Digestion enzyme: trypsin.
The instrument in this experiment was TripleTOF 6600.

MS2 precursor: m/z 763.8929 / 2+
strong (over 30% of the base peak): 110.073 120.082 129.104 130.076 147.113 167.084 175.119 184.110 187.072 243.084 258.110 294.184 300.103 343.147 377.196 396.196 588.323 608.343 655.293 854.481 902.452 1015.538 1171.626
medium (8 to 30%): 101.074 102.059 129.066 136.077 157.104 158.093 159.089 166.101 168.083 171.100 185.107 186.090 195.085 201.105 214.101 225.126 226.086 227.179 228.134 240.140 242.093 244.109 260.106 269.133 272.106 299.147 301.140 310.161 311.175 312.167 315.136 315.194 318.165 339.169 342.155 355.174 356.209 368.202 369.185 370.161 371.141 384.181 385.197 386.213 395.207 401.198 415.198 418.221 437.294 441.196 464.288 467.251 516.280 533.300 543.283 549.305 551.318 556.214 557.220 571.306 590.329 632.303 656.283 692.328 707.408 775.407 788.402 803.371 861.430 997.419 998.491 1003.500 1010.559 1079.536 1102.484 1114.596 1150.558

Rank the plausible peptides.
QMGAEGVFVGSGIFK [90%]

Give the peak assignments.
Imm-F (120.08), y1-H2O (129.10), y1 (147.11), b2-H2O (242.09), b2-NH3 (243.08), int. GAE (258.11), b2 (260.11), y2 (294.18), b3-NH3 (300.10), b4-H2O (370.16), b4-NH3 (371.14), y4 (464.29), y5 (551.32), b6-H2O (556.21), y6-H2O (590.33), y6 (608.34), b7-H2O (655.29), b7-NH3 (656.28), y7 (707.41), y8 (854.48), y10 (1010.56)